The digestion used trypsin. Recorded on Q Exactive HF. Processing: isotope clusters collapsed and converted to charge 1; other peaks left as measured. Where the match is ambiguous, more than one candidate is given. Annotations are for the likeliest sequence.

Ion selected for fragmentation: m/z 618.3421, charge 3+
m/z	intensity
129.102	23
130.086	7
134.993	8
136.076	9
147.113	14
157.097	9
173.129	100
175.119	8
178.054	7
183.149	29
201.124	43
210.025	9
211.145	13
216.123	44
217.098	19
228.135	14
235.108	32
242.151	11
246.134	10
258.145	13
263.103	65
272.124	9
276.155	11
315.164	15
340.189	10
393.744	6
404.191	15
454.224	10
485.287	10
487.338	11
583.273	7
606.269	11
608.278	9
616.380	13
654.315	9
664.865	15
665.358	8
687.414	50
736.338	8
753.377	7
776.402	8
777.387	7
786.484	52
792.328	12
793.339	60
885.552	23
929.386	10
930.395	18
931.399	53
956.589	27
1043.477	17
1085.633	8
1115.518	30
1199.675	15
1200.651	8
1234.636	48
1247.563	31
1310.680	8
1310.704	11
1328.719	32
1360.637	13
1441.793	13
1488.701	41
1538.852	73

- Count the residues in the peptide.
  Length: 17 residues.

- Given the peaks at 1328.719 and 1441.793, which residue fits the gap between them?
  Gap 113.074: leucine or isoleucine (L/I), residue mass 113.084.

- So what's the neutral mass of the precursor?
  Multiplying (m/z − 1.00728) by 3 gives a neutral mass of 1852.004 Da.

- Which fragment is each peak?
  147.113 y1 +K, 487.338 y4 +ALR, 616.380 y5 +E, 687.414 y6 +A, 786.484 y7 +V, 393.744 y7++, 885.552 y8 +V, 956.589 y9 +A, 1085.633 y10 +E, 1199.675 y11 +N, 1328.719 y12 +E, 664.865 y12++, 1441.793 y13 +I, 1538.852 y14 +P, 201.124 b2 +SL, 315.164 b3 +N, 129.102 y1-H2O, 130.086 y1-NH3, 1310.704 y12-H2O, 173.129 a2, 272.124 internal-AEA, 340.189 internal-PIE, 583.273 internal-PIENE

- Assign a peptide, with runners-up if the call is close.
  - SLNPIENEAVVAEALRK - 99%

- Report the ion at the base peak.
  m/z 173.129 corresponds to a2, i.e. the first 2 residues (SL), charge 1+, minus CO.